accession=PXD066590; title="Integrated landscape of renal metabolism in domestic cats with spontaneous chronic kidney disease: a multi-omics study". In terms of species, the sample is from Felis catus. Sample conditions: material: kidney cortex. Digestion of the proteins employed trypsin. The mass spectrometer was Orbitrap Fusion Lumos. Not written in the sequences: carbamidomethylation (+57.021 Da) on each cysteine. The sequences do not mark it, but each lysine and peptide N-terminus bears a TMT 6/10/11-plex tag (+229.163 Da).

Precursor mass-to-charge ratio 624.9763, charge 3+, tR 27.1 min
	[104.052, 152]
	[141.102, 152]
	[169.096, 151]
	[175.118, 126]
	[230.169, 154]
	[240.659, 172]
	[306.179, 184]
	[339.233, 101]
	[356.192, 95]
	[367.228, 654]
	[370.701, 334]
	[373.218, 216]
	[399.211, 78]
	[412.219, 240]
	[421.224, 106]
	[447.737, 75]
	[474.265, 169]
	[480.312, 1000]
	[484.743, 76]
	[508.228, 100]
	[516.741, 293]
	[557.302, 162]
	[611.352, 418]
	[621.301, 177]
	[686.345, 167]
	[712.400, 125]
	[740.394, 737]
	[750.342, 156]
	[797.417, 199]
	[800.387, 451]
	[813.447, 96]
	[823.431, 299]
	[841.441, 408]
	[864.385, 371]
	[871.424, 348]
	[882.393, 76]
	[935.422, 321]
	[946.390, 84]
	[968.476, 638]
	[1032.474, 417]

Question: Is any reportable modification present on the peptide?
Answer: Yes. Present: oxidation on M10.

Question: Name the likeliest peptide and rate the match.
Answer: HLMETPANEM[+15.9949]TPTR
Confidence: 99%

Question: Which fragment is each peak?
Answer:
m/z 104.052: imm M
m/z 141.102: internal PA-CO
m/z 169.096: internal PA
m/z 175.118: y1+
m/z 230.169: intact tag
m/z 240.659: b2++
m/z 306.179: b3++
m/z 339.233: a1+
m/z 356.192: y3-NH3+
m/z 367.228: b1+
m/z 370.701: b4++
m/z 373.218: y3+
m/z 412.219: b5-H2O++
m/z 421.224: b5++
m/z 474.265: y4+
m/z 480.312: b2+
m/z 484.743: y9-CH4SO++
m/z 508.228: y9-NH3++
m/z 516.741: y9++
m/z 557.302: y5-CH4SO+
m/z 611.352: b3+
m/z 621.301: y5+
m/z 686.345: y6-CH4SO+
m/z 712.400: a4+
m/z 740.394: b4+
m/z 750.342: y6+
m/z 800.387: y7-CH4SO+
m/z 813.447: a5+
m/z 823.431: b5-H2O+
m/z 841.441: b5+
m/z 864.385: y7+
m/z 871.424: y8-CH4SO+
m/z 935.422: y8+
m/z 968.476: y9-CH4SO+
m/z 1032.474: y9+

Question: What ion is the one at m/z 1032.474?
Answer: The identity of the m/z 1032.474 peak is y9+: the last 9 residues (PANEMTPTR), charge 1+.

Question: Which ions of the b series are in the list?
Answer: b1, b2, b3, b4 and b5.

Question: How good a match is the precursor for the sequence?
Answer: We calculate m/z 624.9764, so the error is -0.1 ppm.

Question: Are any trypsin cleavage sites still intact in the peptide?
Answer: Zero.